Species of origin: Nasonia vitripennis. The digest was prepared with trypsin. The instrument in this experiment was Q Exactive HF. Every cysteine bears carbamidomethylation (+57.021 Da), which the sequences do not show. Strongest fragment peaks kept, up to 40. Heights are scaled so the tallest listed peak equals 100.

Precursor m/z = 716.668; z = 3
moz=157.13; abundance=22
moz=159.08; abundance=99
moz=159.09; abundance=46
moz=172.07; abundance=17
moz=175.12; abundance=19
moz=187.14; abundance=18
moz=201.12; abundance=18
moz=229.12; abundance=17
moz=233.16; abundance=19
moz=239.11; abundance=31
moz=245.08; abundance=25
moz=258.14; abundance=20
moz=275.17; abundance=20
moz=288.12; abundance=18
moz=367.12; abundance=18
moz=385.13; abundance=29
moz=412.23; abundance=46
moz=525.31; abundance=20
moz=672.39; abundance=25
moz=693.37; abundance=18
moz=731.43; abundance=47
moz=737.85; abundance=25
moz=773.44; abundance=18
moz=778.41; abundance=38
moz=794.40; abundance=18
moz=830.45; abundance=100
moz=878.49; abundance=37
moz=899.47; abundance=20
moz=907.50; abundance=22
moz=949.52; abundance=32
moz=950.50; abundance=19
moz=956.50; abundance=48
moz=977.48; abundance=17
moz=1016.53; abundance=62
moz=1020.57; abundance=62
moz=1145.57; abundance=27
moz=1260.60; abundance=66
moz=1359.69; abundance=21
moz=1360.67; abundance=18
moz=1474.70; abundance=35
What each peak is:
  275.17 y2
  412.23 y3
  525.31 y4
  672.39 y5
  830.45 y7
  1016.53 y8
  1145.57 y9
  1260.60 y10
  1474.70 y12
  737.85 y12++
  794.40 y13++
  159.08 b2
  288.12 b3
  258.14 y2-NH3
  385.13 b4-H2O
  201.12 int. LD-CO
  229.12 int. LD
  245.08 int. ED
  159.09 imm(W)
Hits:
1. SAEDGTLDVDEWGTFLHQK, probability 0.99
Elemental formula: C94H138N24O34 | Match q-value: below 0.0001 | Observed mass: 2146.982 Da